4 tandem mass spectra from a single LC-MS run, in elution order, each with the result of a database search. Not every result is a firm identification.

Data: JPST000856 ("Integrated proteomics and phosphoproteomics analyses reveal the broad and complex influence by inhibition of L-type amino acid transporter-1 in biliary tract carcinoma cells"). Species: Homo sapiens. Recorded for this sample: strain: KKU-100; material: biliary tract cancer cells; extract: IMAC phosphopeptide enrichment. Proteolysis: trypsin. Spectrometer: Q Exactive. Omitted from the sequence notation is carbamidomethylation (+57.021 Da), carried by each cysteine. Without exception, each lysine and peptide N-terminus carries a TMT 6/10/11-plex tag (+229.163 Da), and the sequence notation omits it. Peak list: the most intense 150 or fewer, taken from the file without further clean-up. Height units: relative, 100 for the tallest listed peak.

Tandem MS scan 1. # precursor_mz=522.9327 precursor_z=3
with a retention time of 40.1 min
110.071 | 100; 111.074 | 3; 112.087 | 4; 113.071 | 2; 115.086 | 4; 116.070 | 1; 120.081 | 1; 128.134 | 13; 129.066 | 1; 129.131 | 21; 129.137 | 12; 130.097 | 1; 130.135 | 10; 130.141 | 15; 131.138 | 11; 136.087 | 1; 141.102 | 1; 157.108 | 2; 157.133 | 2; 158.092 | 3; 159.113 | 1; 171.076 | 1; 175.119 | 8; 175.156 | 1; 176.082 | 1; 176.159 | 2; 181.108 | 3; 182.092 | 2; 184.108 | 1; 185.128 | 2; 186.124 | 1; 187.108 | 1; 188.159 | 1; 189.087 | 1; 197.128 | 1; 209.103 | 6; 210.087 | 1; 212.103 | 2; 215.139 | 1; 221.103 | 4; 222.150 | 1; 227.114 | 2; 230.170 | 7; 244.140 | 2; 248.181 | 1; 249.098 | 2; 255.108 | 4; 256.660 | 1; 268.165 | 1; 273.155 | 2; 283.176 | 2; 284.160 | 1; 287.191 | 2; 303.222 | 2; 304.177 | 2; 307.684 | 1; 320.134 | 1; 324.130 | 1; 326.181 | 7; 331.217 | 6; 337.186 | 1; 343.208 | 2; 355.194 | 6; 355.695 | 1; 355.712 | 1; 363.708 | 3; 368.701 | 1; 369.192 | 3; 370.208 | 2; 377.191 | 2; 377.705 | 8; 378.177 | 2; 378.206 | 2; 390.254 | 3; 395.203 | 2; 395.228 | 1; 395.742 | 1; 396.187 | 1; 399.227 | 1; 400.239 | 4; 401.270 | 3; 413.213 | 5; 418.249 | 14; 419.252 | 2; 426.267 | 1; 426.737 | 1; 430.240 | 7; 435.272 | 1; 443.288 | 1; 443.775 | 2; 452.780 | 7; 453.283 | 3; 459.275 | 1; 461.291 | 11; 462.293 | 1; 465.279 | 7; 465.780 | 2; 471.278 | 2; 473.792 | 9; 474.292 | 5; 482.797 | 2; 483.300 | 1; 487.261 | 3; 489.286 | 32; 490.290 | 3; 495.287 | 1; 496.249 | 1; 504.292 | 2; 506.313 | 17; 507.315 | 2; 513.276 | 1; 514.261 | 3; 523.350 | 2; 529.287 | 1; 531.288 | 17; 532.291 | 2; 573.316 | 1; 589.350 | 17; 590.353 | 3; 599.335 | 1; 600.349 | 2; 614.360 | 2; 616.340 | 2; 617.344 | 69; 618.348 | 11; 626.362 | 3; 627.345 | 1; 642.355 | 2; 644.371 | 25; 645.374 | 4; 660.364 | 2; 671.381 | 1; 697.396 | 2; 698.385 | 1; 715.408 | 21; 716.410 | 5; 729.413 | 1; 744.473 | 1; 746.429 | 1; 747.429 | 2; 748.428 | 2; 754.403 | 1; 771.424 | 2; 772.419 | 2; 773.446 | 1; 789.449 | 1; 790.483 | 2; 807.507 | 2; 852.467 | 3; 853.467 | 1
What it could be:
  TSAQHALTSVS[+79.9663]R - 0.95
Peak identities:
* 110.071 = H immonium
* 617.344 = b4
* 489.286 = b3
* 644.371 = y6-H3PO4
* 715.408 = y7-H3PO4
* 129.131 = tag reporter
* 531.288 = y5-H3PO4
* 589.350 = a4
* 130.141 = tag reporter
* 418.249 = b2
* 128.134 = tag reporter
* 129.137 = tag reporter
* 461.291 = a3
* 618.348 = b4 isotope
* 131.138 = tag reporter
* 130.135 = tag reporter
* 377.705 = b5++
* 175.119 = y1
* 230.170 = cleaved tag
* 430.240 = y4-H3PO4
* 331.217 = b1
* 209.103 = int(HA)
* 716.410 = y7-H3PO4 isotope
* 112.087 = R-NH3 immonium
* 645.374 = y6-H3PO4 isotope
* 400.239 = b2-H2O
* 158.092 = y1-NH3
* 490.290 = b3 isotope
* 181.108 = int(HA-CO)
* 852.467 = y8-H3PO4
* 390.254 = a2
* 590.353 = a4 isotope
* 111.074 = H immonium isotope
* 369.192 = b5-NH3++
* 157.133 = int(AL-CO)
* 471.278 = b3-H2O
* 532.291 = y5-H3PO4 isotope
* 343.208 = y3-H3PO4
* 244.140 = y2-H3PO4
* 185.128 = int(AL)
* 157.108 = y1-H2O
* 303.222 = a1
* 378.206 = b5++ isotope
* 419.252 = b2 isotope
* 171.076 = int(TS-H2O)
* 368.701 = b5-H2O++
* 853.467 = y8-H3PO4 isotope
* 599.335 = b4-H2O
* 197.128 = int(LT-H2O)
* 754.403 = b5
* 462.293 = a3 isotope
* 159.113 = int(SV-CO)
* 426.737 = y8-H3PO4++
* 189.087 = int(TS)
* 187.108 = int(SV)
* 215.139 = int(LT)

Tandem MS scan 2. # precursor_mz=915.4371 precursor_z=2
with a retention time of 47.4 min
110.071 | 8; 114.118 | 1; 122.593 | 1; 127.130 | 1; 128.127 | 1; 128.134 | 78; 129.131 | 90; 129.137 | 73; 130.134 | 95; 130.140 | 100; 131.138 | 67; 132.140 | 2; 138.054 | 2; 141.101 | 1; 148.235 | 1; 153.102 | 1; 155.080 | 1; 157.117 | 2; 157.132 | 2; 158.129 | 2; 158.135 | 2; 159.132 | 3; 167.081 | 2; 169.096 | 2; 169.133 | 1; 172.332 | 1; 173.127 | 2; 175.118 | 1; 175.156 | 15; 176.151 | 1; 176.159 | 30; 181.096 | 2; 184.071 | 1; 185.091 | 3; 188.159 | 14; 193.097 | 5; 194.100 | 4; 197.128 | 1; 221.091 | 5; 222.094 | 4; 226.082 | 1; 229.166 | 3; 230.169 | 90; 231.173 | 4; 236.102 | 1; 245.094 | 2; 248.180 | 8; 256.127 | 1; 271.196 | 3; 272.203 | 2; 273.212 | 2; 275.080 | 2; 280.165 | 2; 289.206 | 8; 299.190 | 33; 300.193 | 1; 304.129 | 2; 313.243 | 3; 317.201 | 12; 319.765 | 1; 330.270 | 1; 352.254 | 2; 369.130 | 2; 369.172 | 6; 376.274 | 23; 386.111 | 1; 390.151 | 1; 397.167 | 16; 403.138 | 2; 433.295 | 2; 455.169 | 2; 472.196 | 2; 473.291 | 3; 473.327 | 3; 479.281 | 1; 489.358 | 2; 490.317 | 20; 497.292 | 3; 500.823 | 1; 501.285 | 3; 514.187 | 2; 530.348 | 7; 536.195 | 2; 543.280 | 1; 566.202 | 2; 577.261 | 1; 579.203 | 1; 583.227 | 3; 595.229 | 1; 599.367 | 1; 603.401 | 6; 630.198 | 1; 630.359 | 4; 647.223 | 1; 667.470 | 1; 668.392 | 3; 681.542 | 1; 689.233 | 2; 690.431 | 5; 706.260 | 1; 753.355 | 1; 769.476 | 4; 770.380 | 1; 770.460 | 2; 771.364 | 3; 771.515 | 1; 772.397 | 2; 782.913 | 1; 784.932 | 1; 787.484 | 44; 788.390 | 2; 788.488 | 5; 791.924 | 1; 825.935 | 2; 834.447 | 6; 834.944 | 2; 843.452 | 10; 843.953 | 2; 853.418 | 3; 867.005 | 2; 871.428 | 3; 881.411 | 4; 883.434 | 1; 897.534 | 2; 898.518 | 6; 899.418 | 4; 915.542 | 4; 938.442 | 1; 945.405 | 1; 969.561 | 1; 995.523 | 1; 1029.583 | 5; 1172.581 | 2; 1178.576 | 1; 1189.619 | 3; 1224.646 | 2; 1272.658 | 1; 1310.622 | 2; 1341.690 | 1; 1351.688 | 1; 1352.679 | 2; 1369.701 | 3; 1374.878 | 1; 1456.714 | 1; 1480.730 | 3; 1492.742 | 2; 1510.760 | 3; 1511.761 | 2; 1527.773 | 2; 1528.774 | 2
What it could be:
  S[+79.9663]PM[+15.9949]CNQPSINK - 0.99
Peak identities:
* 130.140 = tag reporter
* 130.134 = tag reporter
* 230.169 = cleaved tag
* 129.131 = tag reporter
* 128.134 = tag reporter
* 129.137 = tag reporter
* 131.138 = tag reporter
* 787.484 = y5
* 376.274 = y1
* 490.317 = y2
* 397.167 = b1
* 603.401 = y3
* 369.172 = a1
* 898.518 = y6-NH3
* 690.431 = y4
* 788.488 = y5 isotope
* 1029.583 = y7
* 769.476 = y5-H2O
* 231.173 = cleaved tag isotope
* 1189.619 = y8
* 473.291 = y2-NH3
* 1369.701 = y10-CH4SO
* 403.138 = int(CNQ)
* 897.534 = y6-H2O
* 1172.581 = y8-NH3
* 770.460 = y5-NH3
* 132.140 = tag reporter isotope
* 647.223 = int(PM[+15.9949]CNQ)
* 1272.658 = y9-CH4SO
* 945.405 = b6-H3PO4
* 128.127 = tag reporter
* 543.280 = b3-H3PO4
* 883.434 = prec-CH4SO++
* 127.130 = tag reporter

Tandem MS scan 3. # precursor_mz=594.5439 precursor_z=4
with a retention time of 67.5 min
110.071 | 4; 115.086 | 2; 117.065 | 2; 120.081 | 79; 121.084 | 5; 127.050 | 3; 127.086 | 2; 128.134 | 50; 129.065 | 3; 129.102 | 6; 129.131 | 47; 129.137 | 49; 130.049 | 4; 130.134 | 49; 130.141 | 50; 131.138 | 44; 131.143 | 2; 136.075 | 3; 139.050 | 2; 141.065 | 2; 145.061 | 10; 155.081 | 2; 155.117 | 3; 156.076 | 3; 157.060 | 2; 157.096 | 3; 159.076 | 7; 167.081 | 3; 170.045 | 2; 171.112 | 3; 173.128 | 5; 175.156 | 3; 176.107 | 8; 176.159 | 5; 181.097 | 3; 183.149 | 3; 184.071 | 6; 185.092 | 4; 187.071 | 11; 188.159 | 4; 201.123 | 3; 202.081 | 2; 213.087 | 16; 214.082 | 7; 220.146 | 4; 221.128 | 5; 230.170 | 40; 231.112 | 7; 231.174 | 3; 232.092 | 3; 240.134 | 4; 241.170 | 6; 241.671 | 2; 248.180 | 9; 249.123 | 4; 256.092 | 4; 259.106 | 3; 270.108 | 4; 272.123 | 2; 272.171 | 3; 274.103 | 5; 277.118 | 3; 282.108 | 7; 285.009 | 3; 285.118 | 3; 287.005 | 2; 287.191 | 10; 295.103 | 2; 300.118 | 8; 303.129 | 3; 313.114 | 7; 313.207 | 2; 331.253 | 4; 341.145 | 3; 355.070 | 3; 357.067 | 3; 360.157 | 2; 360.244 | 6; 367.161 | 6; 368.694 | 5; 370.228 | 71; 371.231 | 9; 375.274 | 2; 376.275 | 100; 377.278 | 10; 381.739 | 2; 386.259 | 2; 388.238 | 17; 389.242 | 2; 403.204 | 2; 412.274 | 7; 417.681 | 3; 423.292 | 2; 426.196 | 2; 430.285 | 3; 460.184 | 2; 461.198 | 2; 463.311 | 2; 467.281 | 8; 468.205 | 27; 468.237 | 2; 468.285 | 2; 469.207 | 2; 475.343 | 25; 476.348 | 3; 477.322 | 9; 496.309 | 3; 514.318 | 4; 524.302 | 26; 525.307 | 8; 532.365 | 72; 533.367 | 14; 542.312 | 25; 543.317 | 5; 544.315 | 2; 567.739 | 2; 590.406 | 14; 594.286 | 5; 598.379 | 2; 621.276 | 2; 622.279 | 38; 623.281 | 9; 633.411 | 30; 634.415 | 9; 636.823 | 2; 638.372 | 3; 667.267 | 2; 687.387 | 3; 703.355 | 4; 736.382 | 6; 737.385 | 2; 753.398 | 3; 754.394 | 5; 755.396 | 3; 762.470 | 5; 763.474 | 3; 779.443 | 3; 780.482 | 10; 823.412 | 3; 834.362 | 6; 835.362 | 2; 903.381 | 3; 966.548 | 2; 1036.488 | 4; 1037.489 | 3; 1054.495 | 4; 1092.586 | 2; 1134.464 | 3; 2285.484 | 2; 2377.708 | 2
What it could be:
  GT[+79.9663]PGPDSSGSLGSGEFTGVK - 0.99
Peak identities:
* 376.275 = y1
* 120.081 = F immonium
* 532.365 = y3
* 370.228 = b2-H3PO4
* 130.141 = tag reporter
* 128.134 = tag reporter
* 130.134 = tag reporter
* 129.137 = tag reporter
* 129.131 = tag reporter
* 131.138 = tag reporter
* 230.170 = cleaved tag
* 622.279 = b4
* 633.411 = y4
* 468.205 = b2
* 524.302 = b4-H3PO4
* 475.343 = y2
* 213.087 = int(PD)
* 533.367 = y3 isotope
* 187.071 = int(GE)
* 780.482 = y5
* 287.191 = b1
* 145.061 = int(SG)
* 377.278 = y1 isotope
* 371.231 = b2-H3PO4 isotope
* 623.281 = b4 isotope
* 634.415 = y4 isotope
* 300.118 = int(PDS)
* 467.281 = b3-H3PO4
* 525.307 = b4-H3PO4 isotope
* 231.112 = int(FT-H2O)
* 159.076 = int(TG)
* 282.108 = int(PDS-H2O)
* 214.082 = int(SSG-H2O)
* 184.071 = int(GSG-H2O)
* 736.382 = b6-H3PO4
* 129.102 = int(GV-CO)
* 834.362 = b6
* 367.161 = int(PGPD)
* 121.084 = F immonium isotope
* 594.286 = a4
* 221.128 = int(FT-CO)
* 762.470 = y5-H2O
* 274.103 = int(SGE)
* 173.128 = int(SL-CO)
* 1054.495 = b10-H3PO4
* 256.092 = int(SGE-H2O)
* 249.123 = int(FT)
* 185.092 = int(PD-CO)
* 270.108 = int(GPD)
* 277.118 = int(EF)
* 201.123 = int(SL)
* 476.348 = y2 isotope
* 823.412 = b7-H3PO4
* 1134.464 = b10-H2O
* 231.174 = cleaved tag isotope
* 232.092 = int(SSG)
* 903.381 = b7-H2O
* 259.106 = int(EF-H2O)
* 127.050 = int(SG-H2O)
* 171.112 = int(LG)
* 157.096 = int(GV)
* 763.474 = y5-H2O isotope
* 835.362 = b6 isotope
* 469.207 = b2 isotope
* 141.065 = int(TG-H2O)
* 202.081 = int(GSG)
* 131.143 = tag reporter
* 381.739 = y5-H2O++
* 1092.586 = y9-H2O
* 966.548 = y7
* 468.285 = b3-H3PO4 isotope
* 737.385 = b6-H3PO4 isotope
* 117.065 = int(SG-CO)
* 155.081 = int(PG)
* 127.086 = int(PG-CO)

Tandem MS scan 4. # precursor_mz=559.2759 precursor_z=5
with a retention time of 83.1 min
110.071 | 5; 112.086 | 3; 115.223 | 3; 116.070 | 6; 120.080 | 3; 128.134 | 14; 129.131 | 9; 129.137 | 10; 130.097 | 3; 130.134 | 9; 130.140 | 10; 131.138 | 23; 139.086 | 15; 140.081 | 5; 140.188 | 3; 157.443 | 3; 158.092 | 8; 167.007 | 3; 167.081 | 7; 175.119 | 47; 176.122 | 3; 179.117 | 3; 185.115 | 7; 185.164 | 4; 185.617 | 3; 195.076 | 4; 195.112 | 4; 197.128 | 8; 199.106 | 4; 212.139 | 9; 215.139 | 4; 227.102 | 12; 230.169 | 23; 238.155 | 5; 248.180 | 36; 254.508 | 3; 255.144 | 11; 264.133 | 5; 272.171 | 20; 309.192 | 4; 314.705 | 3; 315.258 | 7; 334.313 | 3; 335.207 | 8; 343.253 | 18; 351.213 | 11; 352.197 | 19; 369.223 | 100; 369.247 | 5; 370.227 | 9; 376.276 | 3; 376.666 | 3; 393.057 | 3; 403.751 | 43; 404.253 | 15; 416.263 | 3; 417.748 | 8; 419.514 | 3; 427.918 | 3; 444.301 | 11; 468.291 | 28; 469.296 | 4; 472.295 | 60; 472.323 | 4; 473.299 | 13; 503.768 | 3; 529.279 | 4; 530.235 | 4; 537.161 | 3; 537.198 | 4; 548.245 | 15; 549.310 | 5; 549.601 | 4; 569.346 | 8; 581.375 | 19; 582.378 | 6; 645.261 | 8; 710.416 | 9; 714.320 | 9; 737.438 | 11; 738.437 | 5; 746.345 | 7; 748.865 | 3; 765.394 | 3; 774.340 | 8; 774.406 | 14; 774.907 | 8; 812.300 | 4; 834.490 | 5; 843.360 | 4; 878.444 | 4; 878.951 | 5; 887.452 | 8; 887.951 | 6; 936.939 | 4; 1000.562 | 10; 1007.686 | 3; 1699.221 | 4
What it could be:
  LEPVS[+79.9663]PPS[+79.9663]PPHTDPELELVPPR - 0.80
  LEPVS[+79.9663]PPSPPHT[+79.9663]DPELELVPPR - 0.15
Localization is not certain.
Peak identities under the best match:
* 369.223 = y3
* 472.295 = b2
* 175.119 = y1
* 468.291 = y4
* 230.169 = cleaved tag
* 131.138 = tag reporter
* 272.171 = y2
* 352.197 = y3-NH3
* 581.375 = y5
* 343.253 = b1
* 548.245 = int(PPHTD)
* 128.134 = tag reporter
* 473.299 = b2 isotope
* 227.102 = int(EP)
* 737.438 = b5-H3PO4
* 255.144 = y2-NH3
* 351.213 = y3-H2O
* 444.301 = a2
* 129.137 = tag reporter
* 130.140 = tag reporter
* 129.131 = tag reporter
* 370.227 = y3 isotope
* 130.134 = tag reporter
* 710.416 = y6
* 158.092 = y1-NH3
* 569.346 = b3
* 197.128 = int(PV)
* 315.258 = a1
* 185.115 = y3++
* 582.378 = y5 isotope
* 110.071 = H immonium
* 738.437 = b5-H3PO4 isotope
* 834.490 = b6-H3PO4
* 195.112 = int(PP)
* 199.106 = int(EP-CO)
* 469.296 = y4 isotope
* 176.122 = y1 isotope
* 185.617 = y3++ isotope
* 112.086 = R-NH3 immonium